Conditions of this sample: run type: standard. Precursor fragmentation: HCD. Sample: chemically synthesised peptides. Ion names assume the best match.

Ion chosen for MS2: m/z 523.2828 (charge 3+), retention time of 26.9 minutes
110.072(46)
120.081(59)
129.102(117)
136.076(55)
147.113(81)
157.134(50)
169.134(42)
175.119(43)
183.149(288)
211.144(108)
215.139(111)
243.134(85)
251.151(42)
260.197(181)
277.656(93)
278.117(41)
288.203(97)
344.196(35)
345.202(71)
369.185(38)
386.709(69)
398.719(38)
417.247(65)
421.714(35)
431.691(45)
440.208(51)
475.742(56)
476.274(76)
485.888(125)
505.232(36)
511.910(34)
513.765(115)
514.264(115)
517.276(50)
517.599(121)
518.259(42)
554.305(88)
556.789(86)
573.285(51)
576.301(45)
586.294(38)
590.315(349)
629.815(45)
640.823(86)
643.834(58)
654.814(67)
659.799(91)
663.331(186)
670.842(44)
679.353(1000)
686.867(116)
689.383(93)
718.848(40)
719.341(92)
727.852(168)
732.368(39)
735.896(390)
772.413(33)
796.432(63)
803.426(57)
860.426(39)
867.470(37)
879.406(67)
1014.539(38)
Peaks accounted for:
y1 175.12
y2 288.20
y3 417.25
y4 554.31
y4++ 277.66
y6 772.41
y6++ 386.71
y11++ 643.83
y12++ 679.35
y13++ 735.90
b2 211.14
b8 796.43
b8++ 398.72
b9 867.47
b10 1014.54
b11++ 576.30
b12++ 640.82
y12-NH3++ 670.84
a2 183.15
precursor-H2O+++ 517.28
int. EI-CO 215.14
int. EI 243.13
immonium H 110.07
immonium F 120.08
Sequence: PIAVRSGDAFHEIR, 99%
Modified residues: none
Calculated mass: 1566.8267 Da
Precursor mass error: -0.1 ppm
Matched intensity: 48%
Bond coverage: 9 of 13
Observed mass: 1566.827 Da